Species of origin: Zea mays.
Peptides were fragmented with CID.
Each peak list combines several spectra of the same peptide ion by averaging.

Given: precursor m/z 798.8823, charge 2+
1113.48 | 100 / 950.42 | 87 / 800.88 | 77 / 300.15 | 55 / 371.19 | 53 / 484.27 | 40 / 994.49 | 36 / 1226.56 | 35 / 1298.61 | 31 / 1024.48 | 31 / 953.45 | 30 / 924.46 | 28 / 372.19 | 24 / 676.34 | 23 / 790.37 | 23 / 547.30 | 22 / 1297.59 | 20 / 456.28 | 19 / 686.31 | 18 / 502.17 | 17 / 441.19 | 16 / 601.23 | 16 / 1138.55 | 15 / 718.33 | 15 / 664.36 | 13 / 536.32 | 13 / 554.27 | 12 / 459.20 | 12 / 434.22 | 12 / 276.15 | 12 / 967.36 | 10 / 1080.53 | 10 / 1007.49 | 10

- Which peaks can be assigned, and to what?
  y2 (276.15), b3 (300.15), b4 (371.19), b4 isotope (372.19), a5 (456.28), b5 (484.27), y5 (547.30), y6 (676.34), prec-NH3++ (790.37), y8 (950.42), y9 (1113.48), y10 (1226.56), y11 (1297.59), y11 isotope (1298.61)

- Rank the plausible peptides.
  1. DIAALYNC(cam)EASLEK - 0.99

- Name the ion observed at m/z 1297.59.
  The signal at m/z 1297.59 corresponds to y11, namely the last 11 residues (ALYNCEASLEK), charge 1+.